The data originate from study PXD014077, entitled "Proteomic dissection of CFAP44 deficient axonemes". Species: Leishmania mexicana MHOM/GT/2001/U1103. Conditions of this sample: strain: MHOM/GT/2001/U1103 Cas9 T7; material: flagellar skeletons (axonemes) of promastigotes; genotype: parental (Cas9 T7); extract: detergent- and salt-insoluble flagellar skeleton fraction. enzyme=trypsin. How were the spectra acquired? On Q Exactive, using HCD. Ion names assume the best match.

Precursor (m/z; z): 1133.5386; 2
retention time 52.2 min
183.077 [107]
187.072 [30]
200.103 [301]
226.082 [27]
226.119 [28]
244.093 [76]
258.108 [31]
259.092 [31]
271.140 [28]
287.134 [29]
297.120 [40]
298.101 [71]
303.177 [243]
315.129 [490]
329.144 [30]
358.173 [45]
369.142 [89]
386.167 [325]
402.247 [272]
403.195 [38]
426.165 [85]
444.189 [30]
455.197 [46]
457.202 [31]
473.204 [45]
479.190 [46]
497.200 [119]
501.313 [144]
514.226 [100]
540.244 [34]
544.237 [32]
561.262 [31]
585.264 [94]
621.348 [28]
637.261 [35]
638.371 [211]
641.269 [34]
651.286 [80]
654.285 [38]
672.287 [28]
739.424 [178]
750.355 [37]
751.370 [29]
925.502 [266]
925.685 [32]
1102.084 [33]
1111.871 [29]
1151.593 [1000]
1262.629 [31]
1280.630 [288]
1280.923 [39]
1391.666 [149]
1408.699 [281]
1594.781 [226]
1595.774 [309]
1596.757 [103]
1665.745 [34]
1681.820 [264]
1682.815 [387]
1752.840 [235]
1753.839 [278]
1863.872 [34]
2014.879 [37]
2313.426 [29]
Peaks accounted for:
303.177  y3
402.247  y4
501.313  y5
638.371  y6
739.424  y7
925.502  y8
1151.593  y10
1280.630  y11
1408.699  y12
1594.781  y13
1681.820  y14
1752.840  y15
200.103  b2
315.129  b3
386.167  b4
514.226  b5
585.264  b6
672.287  b7
621.348  y6-NH3
1262.629  y11-H2O
1391.666  y12-NH3
1863.872  y16-NH3
183.077  b2-NH3
297.120  b3-H2O
298.101  b3-NH3
369.142  b4-NH3
497.200  b5-NH3
654.285  b7-H2O
287.134  a3
358.173  a4
187.072  int DA
244.093  int QD
258.108  int QE
271.140  int AQA
444.189  int WQE
651.286  int PEWTH
750.355  int PEWTHV
1595.774  y13 13C
1682.815  y14 13C
1753.839  y15 13C
Sequences that fit: {"AQDAQASWQEPEWTHVVGAR": 0.99}
Modified residues: none
Molecular formula: C99H144N30O32
Theoretical neutral mass: 2265.0563 Da
Source protein: Cilia- and flagella-associated protein 43 (LMXM_30_3150, E9B2B6)
Position in protein: 636-655
Organism: Leishmania mexicana
Neutral mass: 2265.063 Da
Residues the ladder does not order: A1-Q2, P11-E12, G18-R20